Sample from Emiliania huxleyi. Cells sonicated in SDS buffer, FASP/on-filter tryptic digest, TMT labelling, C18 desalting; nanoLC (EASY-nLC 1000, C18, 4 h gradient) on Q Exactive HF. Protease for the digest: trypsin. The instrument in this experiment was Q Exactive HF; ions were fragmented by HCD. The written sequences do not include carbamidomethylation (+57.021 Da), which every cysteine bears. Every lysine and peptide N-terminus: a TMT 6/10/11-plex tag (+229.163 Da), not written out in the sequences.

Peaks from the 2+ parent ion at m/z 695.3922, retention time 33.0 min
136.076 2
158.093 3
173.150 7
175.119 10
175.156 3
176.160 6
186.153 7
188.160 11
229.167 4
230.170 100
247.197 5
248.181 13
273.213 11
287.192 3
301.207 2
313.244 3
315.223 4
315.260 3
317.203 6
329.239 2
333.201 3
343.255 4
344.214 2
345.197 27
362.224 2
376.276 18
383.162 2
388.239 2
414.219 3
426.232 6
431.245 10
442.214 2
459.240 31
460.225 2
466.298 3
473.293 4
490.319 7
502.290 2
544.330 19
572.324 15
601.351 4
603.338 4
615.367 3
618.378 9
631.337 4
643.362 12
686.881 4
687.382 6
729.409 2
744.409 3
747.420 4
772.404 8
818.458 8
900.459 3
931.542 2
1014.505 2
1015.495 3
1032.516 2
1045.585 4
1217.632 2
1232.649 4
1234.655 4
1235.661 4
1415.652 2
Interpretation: DNIAEQNK [secure]
Modified residues: only the fixed ones
Theoretical neutral mass: 1388.7665 Da
Explained intensity: 66%
Bonds covered: 7 of 7
Measured neutral mass: 1388.770 Da
Interpreted peaks: 230.170: cleaved tag; 317.203: a1; 345.197: b1; 376.276: y1; 431.245: a2; 442.214: b2-NH3; 459.240: b2; 473.293: y2-NH3; 490.319: y2; 544.330: a3; 572.324: b3; 601.351: y3-NH3; 615.367: a4; 618.378: y3; 643.362: b4; 686.881: p-NH3^2; 687.382: p-NH3^2 isotope; 729.409: y4-H2O; 744.409: a5; 747.420: y4; 772.404: b5; 818.458: y5; 900.459: b6; 931.542: y6; 1014.505: b7; 1045.585: y7